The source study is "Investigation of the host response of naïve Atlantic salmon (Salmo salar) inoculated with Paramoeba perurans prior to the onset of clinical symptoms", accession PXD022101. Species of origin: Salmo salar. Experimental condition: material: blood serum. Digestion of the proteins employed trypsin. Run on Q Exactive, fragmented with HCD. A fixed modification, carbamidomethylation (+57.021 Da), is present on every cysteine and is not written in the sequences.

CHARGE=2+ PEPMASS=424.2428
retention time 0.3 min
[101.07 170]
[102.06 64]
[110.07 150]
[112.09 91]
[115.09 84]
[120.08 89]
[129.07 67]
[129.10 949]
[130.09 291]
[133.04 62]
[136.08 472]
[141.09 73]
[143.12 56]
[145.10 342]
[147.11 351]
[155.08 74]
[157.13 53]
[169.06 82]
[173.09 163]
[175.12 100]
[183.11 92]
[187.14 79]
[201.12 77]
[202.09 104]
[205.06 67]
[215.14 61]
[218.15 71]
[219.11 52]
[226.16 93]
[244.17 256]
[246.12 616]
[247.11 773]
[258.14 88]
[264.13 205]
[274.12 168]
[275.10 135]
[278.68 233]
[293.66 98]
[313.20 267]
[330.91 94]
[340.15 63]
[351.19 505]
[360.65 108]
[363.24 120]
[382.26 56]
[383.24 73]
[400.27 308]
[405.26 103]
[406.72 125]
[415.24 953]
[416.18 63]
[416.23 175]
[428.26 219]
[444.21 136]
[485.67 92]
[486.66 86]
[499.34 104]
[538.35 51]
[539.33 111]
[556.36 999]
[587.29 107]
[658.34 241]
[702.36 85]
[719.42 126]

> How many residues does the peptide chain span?
Number of residues: 7.

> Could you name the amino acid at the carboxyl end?
K (lysine).

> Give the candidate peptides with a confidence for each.
1. QYGVRPK - 0.99

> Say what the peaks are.
101.07 a1, 112.09 immonium R-NH3, 129.10 y1-H2O, 130.09 y1-NH3, 136.08 immonium Y, 147.11 y1, 226.16 y2-H2O, 244.17 y2, 264.13 a2, 274.12 b2-H2O, 275.10 b2-NH3, 278.68 y5++, 293.66 b5-H2O++, 313.20 internal GVR, 351.19 b6++, 382.26 y3-H2O, 383.24 y3-NH3, 400.27 y3, 415.24 precursor-H2O++, 499.34 y4, 539.33 y5-NH3, 556.36 y5, 587.29 b5-NH3, 719.42 y6

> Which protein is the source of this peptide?
Pigment epithelium-derived factor (LOC106603571, A0A1S3RKU6), residues 214 to 220 (shared; other genes: 1).